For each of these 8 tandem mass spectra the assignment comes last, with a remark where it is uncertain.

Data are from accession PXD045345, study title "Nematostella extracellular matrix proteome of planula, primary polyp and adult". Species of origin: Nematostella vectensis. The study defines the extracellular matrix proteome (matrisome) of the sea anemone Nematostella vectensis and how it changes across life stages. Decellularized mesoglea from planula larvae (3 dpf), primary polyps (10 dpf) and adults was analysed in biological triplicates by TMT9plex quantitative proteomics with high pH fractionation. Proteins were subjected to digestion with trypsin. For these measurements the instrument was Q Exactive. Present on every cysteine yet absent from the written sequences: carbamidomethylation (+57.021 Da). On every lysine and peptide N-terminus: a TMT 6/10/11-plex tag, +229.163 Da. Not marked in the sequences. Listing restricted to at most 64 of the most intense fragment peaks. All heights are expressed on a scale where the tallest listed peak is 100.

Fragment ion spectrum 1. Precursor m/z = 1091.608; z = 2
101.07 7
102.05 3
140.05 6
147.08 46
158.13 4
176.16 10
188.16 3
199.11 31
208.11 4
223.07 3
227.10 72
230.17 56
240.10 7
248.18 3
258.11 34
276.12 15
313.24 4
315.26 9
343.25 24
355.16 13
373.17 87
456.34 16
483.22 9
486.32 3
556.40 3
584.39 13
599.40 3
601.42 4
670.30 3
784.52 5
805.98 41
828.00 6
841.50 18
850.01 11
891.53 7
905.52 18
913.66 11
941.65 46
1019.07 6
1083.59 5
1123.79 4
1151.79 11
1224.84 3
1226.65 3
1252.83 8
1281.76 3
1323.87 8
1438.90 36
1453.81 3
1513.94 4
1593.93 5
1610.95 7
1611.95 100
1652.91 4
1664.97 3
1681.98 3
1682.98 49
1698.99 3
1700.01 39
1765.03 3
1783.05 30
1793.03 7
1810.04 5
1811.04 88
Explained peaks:
| m/z | ion |
|---|---|
| 373.17 | y3 |
| 227.10 | internal-PE |
| 230.17 | tag ion |
| 147.08 | y1 |
| 941.65 | b4 |
| 805.98 | b11^2+ |
| 1438.90 | b9 |
| 258.11 | y2-H2O |
| 199.11 | internal-PE-CO |
| 343.25 | b1 |
| 841.50 | b12^2+ |
| 905.52 | b13^2+ |
| 456.34 | b2 |
| 276.12 | y2 |
| 355.16 | y3-H2O |
| 584.39 | b3 |
| 1151.79 | b6 |
| 913.66 | a4 |
| 315.26 | a1 |
| 483.22 | y4-H2O |
| 1323.87 | b8 |
| 1252.83 | b7 |
| 1610.95 | b11 |
| 101.07 | imm Q |
| 1810.04 | b13 |
| 1123.79 | a6 |
| 1681.98 | b12 |
| 556.40 | a3 |
| 599.40 | internal-IQK |
| 1224.84 | a7 |
| 102.05 | imm E |
| 486.32 | internal-QK |
Shortlist:
- LIQKPLTADGDAQPEQ (99%)
Protein's organism: Nematostella vectensis
Termini: one end was not made by the enzyme
Order not shown by the fragments: P5-L6, G10-D11

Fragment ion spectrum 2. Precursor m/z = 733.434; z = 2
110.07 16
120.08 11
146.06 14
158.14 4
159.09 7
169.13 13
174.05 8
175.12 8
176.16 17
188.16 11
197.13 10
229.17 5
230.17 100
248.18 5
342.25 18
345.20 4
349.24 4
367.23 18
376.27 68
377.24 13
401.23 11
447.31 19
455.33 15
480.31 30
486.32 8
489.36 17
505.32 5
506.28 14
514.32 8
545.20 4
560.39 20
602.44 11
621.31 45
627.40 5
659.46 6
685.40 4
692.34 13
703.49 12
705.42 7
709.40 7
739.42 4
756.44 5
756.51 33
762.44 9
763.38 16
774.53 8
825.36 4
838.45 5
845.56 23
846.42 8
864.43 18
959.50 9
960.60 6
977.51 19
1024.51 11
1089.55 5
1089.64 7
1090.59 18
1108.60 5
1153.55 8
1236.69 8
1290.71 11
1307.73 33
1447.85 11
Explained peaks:
| m/z | ion |
|---|---|
| 230.17 | tag ion |
| 376.27 | y1 |
| 120.08 | imm F |
| 401.23 | b2 |
| 514.32 | b3 |
| 486.32 | a3 |
| 709.40 | y4 |
| 505.32 | y2 |
| 627.40 | b4 |
| 756.44 | b5 |
| 838.45 | y5 |
| 739.42 | b5-NH3 |
Shortlist:
- GNILEGFEK as its M+1 isotope (90%)
Protein's organism: Nematostella vectensis
Order not shown by the fragments: G1-N2, G6-F7

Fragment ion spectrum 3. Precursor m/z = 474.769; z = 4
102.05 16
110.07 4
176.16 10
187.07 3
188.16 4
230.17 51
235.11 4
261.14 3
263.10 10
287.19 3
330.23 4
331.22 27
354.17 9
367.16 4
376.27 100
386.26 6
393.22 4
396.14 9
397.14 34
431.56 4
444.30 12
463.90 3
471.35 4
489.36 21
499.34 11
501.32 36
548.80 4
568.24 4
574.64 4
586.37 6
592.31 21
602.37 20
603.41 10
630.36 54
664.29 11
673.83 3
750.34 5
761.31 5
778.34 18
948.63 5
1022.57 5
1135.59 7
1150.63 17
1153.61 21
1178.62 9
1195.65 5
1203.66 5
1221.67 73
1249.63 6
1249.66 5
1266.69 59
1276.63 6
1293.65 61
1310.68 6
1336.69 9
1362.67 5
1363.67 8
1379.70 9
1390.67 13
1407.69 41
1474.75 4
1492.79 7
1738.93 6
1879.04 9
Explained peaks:
| m/z | ion |
|---|---|
| 376.27 | y1 |
| 1293.65 | b10 |
| 1266.69 | y9 |
| 630.36 | b4 |
| 230.17 | tag ion |
| 1407.69 | b11 |
| 501.32 | b3 |
| 331.22 | b1 |
| 1153.61 | y8 |
| 489.36 | y2 |
| 602.37 | a4 |
| 102.05 | imm E |
| 1390.67 | b11-NH3 |
| 444.30 | b2 |
| 1379.70 | a11 |
| 1135.59 | y8-H2O |
| 1276.63 | b10-NH3 |
| 586.37 | y3-NH3 |
| 1249.66 | y9-NH3 |
| 471.35 | y2-H2O |
| 548.80 | y7^2+ |
| 187.07 | internal-GE |
Shortlist:
- TLGELGLVQDNIK + a calcium ion in place of two protons (+37.947 Da) (site open) (90%)

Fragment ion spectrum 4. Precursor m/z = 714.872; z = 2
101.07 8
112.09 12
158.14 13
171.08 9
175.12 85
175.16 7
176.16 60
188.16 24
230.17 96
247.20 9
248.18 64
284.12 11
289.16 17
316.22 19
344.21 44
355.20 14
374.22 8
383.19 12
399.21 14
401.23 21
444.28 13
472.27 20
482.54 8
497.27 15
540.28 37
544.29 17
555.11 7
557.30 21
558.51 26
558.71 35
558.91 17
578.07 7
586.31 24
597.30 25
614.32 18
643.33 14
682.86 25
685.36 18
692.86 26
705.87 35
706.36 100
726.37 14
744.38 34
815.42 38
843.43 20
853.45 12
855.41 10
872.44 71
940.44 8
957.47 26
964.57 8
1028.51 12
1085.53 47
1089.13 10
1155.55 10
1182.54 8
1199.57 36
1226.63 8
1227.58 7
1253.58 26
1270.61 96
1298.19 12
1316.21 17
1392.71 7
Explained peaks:
| m/z | ion |
|---|---|
| 706.36 | p-NH3^2+ |
| 230.17 | tag ion |
| 175.12 | y1 |
| 872.44 | b8 |
| 1085.53 | y12 |
| 344.21 | b1 |
| 815.42 | b7 |
| 540.28 | y5-NH3 |
| 705.87 | p-H2O^2+ |
| 744.38 | b6 |
| 957.47 | y10 |
| 597.30 | y6-NH3 |
| 586.31 | b4 |
| 401.23 | b2 |
| 557.30 | y5 |
| 472.27 | b3 |
| 843.43 | y9 |
| 316.22 | a1 |
| 685.36 | y7 |
| 614.32 | y6 |
| 643.33 | b5 |
| 726.37 | b6-H2O |
| 444.28 | a3 |
| 1028.51 | y11 |
| 112.09 | imm R-NH3 |
| 383.19 | internal-P(ox)P(ox)GV |
| 284.12 | internal-GP(ox)P(ox) |
| 1155.55 | b11 |
| 855.41 | b8-NH3 |
| 171.08 | internal-GP(ox) |
| 940.44 | y10-NH3 |
Shortlist:
- NGANGTAGP(ox)P(ox)GVR (75%)
- another sequence or form (25%)

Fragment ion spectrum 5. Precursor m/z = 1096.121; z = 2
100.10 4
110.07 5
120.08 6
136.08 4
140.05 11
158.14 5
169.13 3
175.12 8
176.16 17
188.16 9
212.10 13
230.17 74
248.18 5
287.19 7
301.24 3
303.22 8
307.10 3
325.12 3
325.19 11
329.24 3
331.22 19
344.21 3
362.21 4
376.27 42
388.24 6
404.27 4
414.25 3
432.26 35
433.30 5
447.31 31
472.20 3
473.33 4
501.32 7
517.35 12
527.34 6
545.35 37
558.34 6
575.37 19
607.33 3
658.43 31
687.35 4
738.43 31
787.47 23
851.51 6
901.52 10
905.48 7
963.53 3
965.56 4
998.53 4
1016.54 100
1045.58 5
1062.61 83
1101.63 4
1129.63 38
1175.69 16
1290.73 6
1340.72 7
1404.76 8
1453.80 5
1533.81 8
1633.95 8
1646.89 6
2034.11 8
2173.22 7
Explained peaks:
| m/z | ion |
|---|---|
| 1016.54 | b7 |
| 1062.61 | y7 |
| 230.17 | tag ion |
| 376.27 | y1 |
| 1129.63 | b8 |
| 545.35 | b3 |
| 432.26 | b2 |
| 447.31 | y2 |
| 738.43 | y4 |
| 658.43 | b4 |
| 787.47 | b5 |
| 331.22 | b1 |
| 575.37 | y3 |
| 1175.69 | y8 |
| 212.10 | internal-PN |
| 517.35 | a3 |
| 325.19 | internal-IPN |
| 901.52 | b6 |
| 303.22 | a1 |
| 1533.81 | y11 |
| 1404.76 | y10 |
| 1340.72 | b10 |
| 1290.73 | y9 |
| 1646.89 | y12 |
| 851.51 | y5 |
| 527.34 | b3-H2O |
| 558.34 | y3-NH3 |
| 1045.58 | y7-NH3 |
| 1453.80 | b11 |
| 1101.63 | a8 |
| 136.08 | imm Y |
| 404.27 | a2 |
| 687.35 | internal-PNIYQA |
| 965.56 | y6 |
| 998.53 | b7-H2O |
| 472.20 | internal-LEND |
| 414.25 | b2-H2O |
Shortlist:
- TTILENDIPNIYQAK (99%)
Protein's organism: Nematostella vectensis
Termini: one end was not made by the enzyme
Order not shown by the fragments: none

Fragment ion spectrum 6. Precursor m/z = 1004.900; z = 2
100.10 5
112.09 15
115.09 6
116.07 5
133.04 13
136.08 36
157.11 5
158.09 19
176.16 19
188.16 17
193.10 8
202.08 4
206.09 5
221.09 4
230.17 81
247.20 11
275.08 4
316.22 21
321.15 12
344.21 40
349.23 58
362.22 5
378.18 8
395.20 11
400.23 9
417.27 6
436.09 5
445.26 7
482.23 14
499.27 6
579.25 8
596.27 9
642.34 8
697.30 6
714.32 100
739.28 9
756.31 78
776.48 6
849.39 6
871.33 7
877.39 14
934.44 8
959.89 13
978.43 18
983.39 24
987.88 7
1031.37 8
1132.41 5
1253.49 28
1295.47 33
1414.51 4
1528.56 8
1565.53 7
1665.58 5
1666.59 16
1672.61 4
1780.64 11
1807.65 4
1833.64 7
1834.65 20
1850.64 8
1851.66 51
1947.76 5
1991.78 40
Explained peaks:
| m/z | ion |
|---|---|
| 714.32 | b5 |
| 230.17 | tag ion |
| 756.31 | y6 |
| 344.21 | b1 |
| 136.08 | imm Y |
| 1295.47 | y10 |
| 1253.49 | b9 |
| 316.22 | a1 |
| 158.09 | y1-NH3 |
| 978.43 | b7 |
| 112.09 | imm R-NH3 |
| 877.39 | b6 |
| 482.23 | y4 |
| 133.04 | imm C(cam) |
| 321.15 | y2-NH3 |
| 395.20 | y3 |
| 596.27 | y5 |
| 739.28 | y6-NH3 |
| 193.10 | internal-GY-CO |
| 378.18 | y3-NH3 |
| 1031.37 | y8 |
| 579.25 | y5-NH3 |
| 871.33 | y7 |
| 445.26 | b2 |
| 697.30 | b5-NH3 |
| 849.39 | a6 |
| 417.27 | a2 |
| 157.11 | y1-H2O |
| 1132.41 | y9 |
| 1665.58 | y14 |
| 436.09 | internal-CDC |
| 202.08 | internal-NS |
| 221.09 | internal-GY |
| 275.08 | internal-CN |
Shortlist:
- NTN(-nh3)GDYTCDCNSGYR (70%)
- another sequence or form (30%)

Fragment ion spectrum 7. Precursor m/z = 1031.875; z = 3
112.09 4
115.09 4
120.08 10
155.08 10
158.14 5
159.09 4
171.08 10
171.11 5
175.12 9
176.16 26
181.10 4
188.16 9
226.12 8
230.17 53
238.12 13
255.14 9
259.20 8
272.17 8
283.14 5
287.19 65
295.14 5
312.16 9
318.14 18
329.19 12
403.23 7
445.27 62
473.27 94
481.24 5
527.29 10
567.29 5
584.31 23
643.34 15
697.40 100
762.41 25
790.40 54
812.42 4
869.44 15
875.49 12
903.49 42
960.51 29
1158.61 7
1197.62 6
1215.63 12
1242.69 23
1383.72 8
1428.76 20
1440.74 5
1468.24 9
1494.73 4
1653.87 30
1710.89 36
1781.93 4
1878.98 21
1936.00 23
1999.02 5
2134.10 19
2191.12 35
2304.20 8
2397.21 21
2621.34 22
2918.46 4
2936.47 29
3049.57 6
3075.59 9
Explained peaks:
| m/z | ion |
|---|---|
| 697.40 | y7 |
| 473.27 | b2 |
| 287.19 | b1 |
| 445.27 | a2 |
| 790.40 | b5 |
| 230.17 | tag ion |
| 903.49 | b6 |
| 1710.89 | y15 |
| 2191.12 | y21 |
| 1653.87 | y14 |
| 960.51 | b7 |
| 762.41 | a5 |
| 1936.00 | y18 |
| 584.31 | y6 |
| 2621.34 | y25 |
| 1878.98 | y17 |
| 2397.21 | b20 |
| 2134.10 | y20 |
| 318.14 | internal-P(ox)GF |
| 643.34 | b4 |
| 869.44 | y9 |
| 329.19 | y3 |
| 1215.63 | b10 |
| 875.49 | a6 |
| 120.08 | imm F |
| 527.29 | y5 |
| 155.08 | internal-GP |
| 171.08 | internal-P(ox)G |
| 312.16 | y3-NH3 |
| 255.14 | y2-NH3 |
| 175.12 | y1 |
| 272.17 | y2 |
| 2304.20 | y22 |
| 226.12 | internal-GPA |
| 259.20 | a1 |
| 1383.72 | b12 |
| 1158.61 | b9 |
| 1197.62 | b10-H2O |
| 171.11 | internal-IG |
| 1440.74 | b13 |
| 567.29 | y6-NH3 |
| 481.24 | internal-PTGPAG |
| 283.14 | internal-GPAG |
| 812.42 | y8 |
| 159.09 | imm W |
| 112.09 | imm R-NH3 |
| 1781.93 | y16 |
Shortlist:
- GWP(ox)GFIGPTGPAGP(ox)QGEKGDIGPTGPR (75%)
- another sequence or form (25%)

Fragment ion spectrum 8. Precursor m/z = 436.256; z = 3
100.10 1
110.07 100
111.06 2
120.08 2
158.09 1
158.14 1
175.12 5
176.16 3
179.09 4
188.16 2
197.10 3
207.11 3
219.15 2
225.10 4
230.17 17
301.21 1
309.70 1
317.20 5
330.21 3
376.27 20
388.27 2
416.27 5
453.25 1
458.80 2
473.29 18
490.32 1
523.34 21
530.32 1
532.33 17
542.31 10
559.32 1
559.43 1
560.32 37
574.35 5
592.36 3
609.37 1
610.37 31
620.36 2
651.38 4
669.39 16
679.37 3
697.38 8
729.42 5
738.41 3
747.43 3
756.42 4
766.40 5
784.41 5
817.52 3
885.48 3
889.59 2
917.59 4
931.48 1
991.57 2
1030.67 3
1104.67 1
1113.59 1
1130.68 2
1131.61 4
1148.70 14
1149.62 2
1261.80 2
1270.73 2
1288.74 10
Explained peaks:
| m/z | ion |
|---|---|
| 110.07 | imm H |
| 560.32 | b4 |
| 610.37 | y3 |
| 523.34 | y2 |
| 376.27 | y1 |
| 473.29 | b3 |
| 230.17 | tag ion |
| 532.33 | a4 |
| 669.39 | a5 |
| 542.31 | b4-H2O |
| 697.38 | b5 |
| 729.42 | y4-H2O |
| 784.41 | b6 |
| 416.27 | b2 |
| 317.20 | b1 |
| 766.40 | b6-H2O |
| 225.10 | internal-SH |
| 756.42 | a6 |
| 679.37 | b5-H2O |
| 592.36 | y3-H2O |
| 197.10 | internal-SH-CO |
| 747.43 | y4 |
| 388.27 | a2 |
| 120.08 | imm F |
| 931.48 | b7 |
Shortlist:
- SVGSHSFK (99%)
Protein's organism: Nematostella vectensis
Termini: one end was not made by the enzyme
Order not shown by the fragments: none